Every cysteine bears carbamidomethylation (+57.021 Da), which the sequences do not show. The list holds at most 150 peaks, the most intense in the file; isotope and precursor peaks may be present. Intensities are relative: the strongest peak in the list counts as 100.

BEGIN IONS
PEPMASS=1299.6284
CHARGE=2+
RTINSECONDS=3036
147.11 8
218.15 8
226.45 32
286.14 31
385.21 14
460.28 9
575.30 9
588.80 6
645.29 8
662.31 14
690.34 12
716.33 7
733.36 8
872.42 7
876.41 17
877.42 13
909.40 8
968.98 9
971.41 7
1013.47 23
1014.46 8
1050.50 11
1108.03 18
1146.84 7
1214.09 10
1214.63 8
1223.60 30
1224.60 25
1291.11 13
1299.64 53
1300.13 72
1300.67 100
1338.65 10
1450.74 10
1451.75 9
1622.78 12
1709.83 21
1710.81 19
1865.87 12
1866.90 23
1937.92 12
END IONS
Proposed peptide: GDLVNYAGVSGDLNPIHWDDEIAK
Confidence: firm, 99%
Modifications: none | Molecular formula: C115H172N30O39 | Monoisotopic mass: 2597.2398 Da | Intensity explained: 46% | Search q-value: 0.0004
Annotation:
147.11: y1
218.15: y2
286.14: b3
385.21: b4
460.28: y4
575.30: y5
645.29: b6-NH3
662.31: b6
690.34: y6
716.33: b7-NH3
733.36: b7
872.42: b9-NH3
876.41: y7
877.42: y7 isotope
968.98: y18++
1013.47: y8
1014.46: y8 isotope
1050.50: y19++
1223.60: y10
1224.60: y10 isotope
1291.11: prec-NH3++
1450.74: y12
1451.75: y12 isotope
1622.78: y14
1709.83: y15

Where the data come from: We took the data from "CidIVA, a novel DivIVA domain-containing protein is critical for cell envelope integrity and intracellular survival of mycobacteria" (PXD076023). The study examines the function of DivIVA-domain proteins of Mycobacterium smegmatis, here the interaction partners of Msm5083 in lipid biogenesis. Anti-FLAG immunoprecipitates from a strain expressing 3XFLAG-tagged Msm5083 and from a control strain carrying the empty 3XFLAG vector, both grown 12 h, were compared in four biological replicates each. Conditions of this sample: organism: Mycobacterium smegmatis; material: cell lysate immunoprecipitate; treatment: anti-FLAG pull-down; time: 12 h growth. The peptides come from proteins digested with trypsin. Fragmentation by HCD; spectra measured on orbitrap.